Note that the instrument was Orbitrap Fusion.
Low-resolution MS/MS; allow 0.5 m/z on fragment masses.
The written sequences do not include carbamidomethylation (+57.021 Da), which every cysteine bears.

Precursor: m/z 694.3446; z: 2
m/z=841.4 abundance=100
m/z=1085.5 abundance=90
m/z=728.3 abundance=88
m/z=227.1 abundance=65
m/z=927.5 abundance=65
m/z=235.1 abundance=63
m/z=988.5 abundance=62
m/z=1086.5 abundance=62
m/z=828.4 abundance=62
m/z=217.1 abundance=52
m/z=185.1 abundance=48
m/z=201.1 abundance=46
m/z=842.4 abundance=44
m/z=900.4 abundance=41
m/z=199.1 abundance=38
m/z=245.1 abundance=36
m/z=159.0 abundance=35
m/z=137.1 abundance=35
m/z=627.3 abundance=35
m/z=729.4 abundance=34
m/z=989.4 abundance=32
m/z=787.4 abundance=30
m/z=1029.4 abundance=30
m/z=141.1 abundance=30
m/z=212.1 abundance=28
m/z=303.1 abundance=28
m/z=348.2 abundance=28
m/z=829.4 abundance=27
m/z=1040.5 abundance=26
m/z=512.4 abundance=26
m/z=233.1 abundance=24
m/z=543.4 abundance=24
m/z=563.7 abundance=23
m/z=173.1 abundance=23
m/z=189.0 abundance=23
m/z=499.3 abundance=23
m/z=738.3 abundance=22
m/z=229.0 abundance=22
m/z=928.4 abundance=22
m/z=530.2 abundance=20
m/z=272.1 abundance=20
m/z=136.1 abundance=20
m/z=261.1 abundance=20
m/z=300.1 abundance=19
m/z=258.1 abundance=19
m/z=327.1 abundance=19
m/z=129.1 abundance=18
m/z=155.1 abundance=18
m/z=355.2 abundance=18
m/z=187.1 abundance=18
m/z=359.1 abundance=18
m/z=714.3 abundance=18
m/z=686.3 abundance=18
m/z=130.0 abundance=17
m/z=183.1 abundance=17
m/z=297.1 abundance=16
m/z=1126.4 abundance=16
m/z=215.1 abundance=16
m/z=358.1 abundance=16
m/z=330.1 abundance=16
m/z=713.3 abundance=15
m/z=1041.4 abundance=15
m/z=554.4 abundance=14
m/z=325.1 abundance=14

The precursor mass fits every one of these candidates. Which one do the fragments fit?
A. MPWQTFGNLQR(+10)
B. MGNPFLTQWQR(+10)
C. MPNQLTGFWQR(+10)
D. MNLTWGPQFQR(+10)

Option B: MGNPFLTQWQR(+10).

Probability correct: 0.99
Fragment matches: {"159.0": "W immonium", "185.1": "y1", "189.0": "b2", "303.1": "b3", "499.3": "y3", "530.2": "b5-NH3", "543.4": "y8++", "627.3": "y4", "728.3": "y5", "729.4": "y5 isotope", "841.4": "y6", "842.4": "y6 isotope", "988.5": "y7", "989.4": "y7 isotope", "1085.5": "y8", "1086.5": "y8 isotope"}